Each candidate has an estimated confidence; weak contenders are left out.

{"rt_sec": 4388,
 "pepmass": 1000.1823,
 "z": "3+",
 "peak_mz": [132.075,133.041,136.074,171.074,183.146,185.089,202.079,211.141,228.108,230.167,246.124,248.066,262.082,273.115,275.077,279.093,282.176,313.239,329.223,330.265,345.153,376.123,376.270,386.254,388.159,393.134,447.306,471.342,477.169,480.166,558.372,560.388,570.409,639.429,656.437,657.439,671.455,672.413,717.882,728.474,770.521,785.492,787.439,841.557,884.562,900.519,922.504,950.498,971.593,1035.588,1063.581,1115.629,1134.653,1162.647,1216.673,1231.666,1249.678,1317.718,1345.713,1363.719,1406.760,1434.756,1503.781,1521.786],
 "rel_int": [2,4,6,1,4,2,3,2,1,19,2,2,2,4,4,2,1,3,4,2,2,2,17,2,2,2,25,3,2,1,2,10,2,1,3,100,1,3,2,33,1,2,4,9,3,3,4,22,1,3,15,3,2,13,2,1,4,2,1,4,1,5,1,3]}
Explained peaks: C(cam) immonium (133.041); Y immonium (136.074); int(PL-CO) (183.146); int(NS) (202.079); int(PL) (211.141); whole tag (230.167); int(SC(cam)) (248.066); int(C(cam)T) (262.082); int(SNA) (273.115); int(NC(cam)) (275.077); b2 (279.093); int(LAP) (282.176); y4++ (329.223); int(C(cam)LA) (345.153); int(TNC(cam)) (376.123); y1 (376.270); int(NC(cam)L) (388.159); b3 (393.134); y2 (447.306); int(LK(tmt)) (471.342); int(C(cam)TTN) (477.169); b4 (480.166); int(SLK(tmt)) (558.372); y3 (560.388); int(K(tmt)IV) (570.409); y4-H2O (639.429); y4 (657.439); int(SLK(tmt)I) (671.455); int(NSLK(tmt)) (672.413); b11++ (717.882); y5 (728.474); y6 (841.557); a6 (922.504); b6 (950.498); a7 (1035.588); b7 (1063.581); y8 (1115.629); a8 (1134.653); b8 (1162.647); y9 (1216.673); b9-H2O (1231.666); b9 (1249.678); y10 (1317.718); b10-H2O (1345.713); b10 (1363.719); a11 (1406.760); b11 (1434.756); b12-H2O (1503.781); b12 (1521.786)
Putative peptide: YDNSLK(tmt)IVSNASC(cam)TTNC(cam)LAPLAK(tmt), 99%
Mods: a TMT 6/10/11-plex tag on K6, carbamidomethylation on C13, carbamidomethylation on C17 and a TMT 6/10/11-plex tag on K23
Mass error: -13.9 ppm
Share of listed intensity explained: 92%
Bond coverage: 19 of 22
Order not shown by the fragments: Y1-D2, L5-K6, N16-C17

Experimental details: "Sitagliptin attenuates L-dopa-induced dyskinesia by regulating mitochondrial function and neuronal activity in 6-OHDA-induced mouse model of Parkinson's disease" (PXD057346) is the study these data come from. The sample was prepared from Mus musculus. Protein cleavage by trypsin. The measurements used Orbitrap Exploris 240 as the mass spectrometer and HCD for fragmentation.